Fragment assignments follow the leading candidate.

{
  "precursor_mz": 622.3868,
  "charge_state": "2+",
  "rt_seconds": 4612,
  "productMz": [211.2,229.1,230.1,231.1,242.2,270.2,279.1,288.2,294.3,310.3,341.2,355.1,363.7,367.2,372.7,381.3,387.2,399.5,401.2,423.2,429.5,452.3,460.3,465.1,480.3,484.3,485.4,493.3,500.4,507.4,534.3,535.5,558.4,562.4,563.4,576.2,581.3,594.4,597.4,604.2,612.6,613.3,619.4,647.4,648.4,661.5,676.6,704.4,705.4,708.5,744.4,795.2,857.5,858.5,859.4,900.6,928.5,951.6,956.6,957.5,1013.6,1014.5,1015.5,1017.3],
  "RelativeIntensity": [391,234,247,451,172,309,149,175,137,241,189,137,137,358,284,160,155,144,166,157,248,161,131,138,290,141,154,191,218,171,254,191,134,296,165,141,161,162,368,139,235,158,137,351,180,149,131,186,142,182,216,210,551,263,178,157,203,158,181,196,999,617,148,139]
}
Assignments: y2+ 231.1; y3+ 288.2; y4+ 387.2; y5+ 500.4; y6+ 597.4; b2+ 242.2; b4+ 534.3; b5+ 647.4; b6+ 744.4; b7+ 857.5; b8+ 956.6; b9+ 1013.6; y3-H2O+ 270.2; parent-H2O++ 613.3; b5+ M+1 648.4; b7+ M+1 858.5; b9+ M+1 1014.5
Ranked matches:
1) IKEYLPIVGLV, 0.99
Modifications: none; Chemical formula: C61H102N12O15; Calculated monoisotopic mass: 1242.7588 Da; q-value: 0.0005; Neutral mass: 1242.759 Da; Termini: one end was not made by the enzyme

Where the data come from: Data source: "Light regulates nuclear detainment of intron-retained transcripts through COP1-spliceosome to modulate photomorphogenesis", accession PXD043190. Material from Arabidopsis thaliana was analysed. Conditions of this sample: genotype: DCS6 overexpression (YFP tag); treatment: immunoprecipitation bait DCS6 (YFP tag). Proteins were subjected to digestion with trypsin. Recorded with HCD fragmentation (instrument: Orbitrap Fusion). Fragment m/z values are accurate only to about 0.5.